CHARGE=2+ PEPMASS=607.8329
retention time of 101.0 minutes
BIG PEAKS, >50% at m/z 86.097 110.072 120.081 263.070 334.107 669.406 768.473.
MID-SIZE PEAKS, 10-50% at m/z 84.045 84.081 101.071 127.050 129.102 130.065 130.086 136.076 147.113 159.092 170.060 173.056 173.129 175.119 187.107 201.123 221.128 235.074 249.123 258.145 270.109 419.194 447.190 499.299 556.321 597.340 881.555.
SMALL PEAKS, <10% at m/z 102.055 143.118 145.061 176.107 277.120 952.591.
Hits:
1) M[Oxidation]DAIVIGPGLGR: 99%
Modified residues: oxidation on M1 | Bonds covered: 7 of 11 | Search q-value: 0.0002 | Protein's organism: Caenorhabditis elegans | Measured neutral mass: 1213.651 Da | Order taken from the database: M1-D2, P8-G11
Peak assignments:
m/z 86.097: imm. L/I
m/z 175.119: y(1)
m/z 235.074: a(2)
m/z 263.070: b(2)
m/z 270.109: b(3)-CH4SO
m/z 334.107: b(3)
m/z 419.194: a(4)
m/z 447.190: b(4)
m/z 499.299: y(5)
m/z 556.321: y(6)
m/z 669.406: y(7)
m/z 768.473: y(8)
m/z 881.555: y(9)
m/z 952.591: y(10)

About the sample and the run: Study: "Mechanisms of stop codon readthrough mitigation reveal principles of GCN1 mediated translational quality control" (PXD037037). Species in the dataset: Caenorhabditis elegans and Homo sapiens. Digestion enzyme: trypsin. Recorded with HCD fragmentation (instrument: Q Exactive HF).